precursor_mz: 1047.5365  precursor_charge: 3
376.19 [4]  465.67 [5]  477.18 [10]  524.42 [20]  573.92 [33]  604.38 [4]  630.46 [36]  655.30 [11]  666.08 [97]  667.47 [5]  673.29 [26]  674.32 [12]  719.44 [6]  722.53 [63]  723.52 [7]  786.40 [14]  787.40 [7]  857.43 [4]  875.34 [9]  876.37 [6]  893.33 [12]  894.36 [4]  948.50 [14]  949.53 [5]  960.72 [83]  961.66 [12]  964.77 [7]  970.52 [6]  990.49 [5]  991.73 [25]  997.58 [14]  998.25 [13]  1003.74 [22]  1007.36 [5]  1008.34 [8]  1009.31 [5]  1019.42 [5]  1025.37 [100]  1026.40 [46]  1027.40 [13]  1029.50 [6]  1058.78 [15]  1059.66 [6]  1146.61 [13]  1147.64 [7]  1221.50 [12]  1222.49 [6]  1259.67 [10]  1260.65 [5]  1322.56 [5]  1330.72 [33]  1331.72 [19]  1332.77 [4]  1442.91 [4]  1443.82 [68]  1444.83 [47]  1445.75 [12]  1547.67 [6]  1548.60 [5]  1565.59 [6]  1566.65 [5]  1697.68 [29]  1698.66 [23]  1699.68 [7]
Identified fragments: y9 1025.37, y11 +PV 1221.50, y12 +T 1322.56, y15 +PYD 1697.68, b2 +(tmtpro)-WI 604.38, b3 +D 719.44, b5 +TQ 948.50, b6 2+ +V 524.42, b7 +V 1146.61, b7 2+ 573.92, b8 +L 1259.67, b8 2+ 630.46, b9 +A 1330.72, b9 2+ 666.08, b10 +L 1443.82, b10 2+ 722.53, b14 2+ 960.72, b16 2+ +PV 1058.78, y9-H2O 1007.36, y9-NH3 1008.34, b6-H2O 1029.50, b5 iso1 949.53, y9-NH3 iso1 1009.31, y9 iso1 1026.40, b7 iso1 1147.64, y11 iso1 1222.49, b8 iso1 1260.65, b9 iso1 1331.72, b10 iso1 1444.83, y15 iso1 1698.66
Putative IDs:
* (tmtpro)-WIDTQVVLALPYDTPVP(ox)GYMNNTVN [50%]
* (tmtpro)-WIDTQVVLALPYDTPVPGYM(ox)NNTVN [35%]
These differ only in where the modification sits.

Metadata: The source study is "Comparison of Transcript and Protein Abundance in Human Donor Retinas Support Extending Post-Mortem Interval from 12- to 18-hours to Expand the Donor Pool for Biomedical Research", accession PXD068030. The material is from Homo sapiens. Conditions of this sample: material: retina (macular punch inferior to fovea); mixed in multiplex: post-mortem interval 12 h and 18 h, 7 donors; fraction: high pH fraction 30% acetonitrile. The peptides result from digestion with trypsin. How were the spectra acquired? On Orbitrap Eclipse, using CID. Fragments were measured at unit resolution, so match them within 0.5 m/z.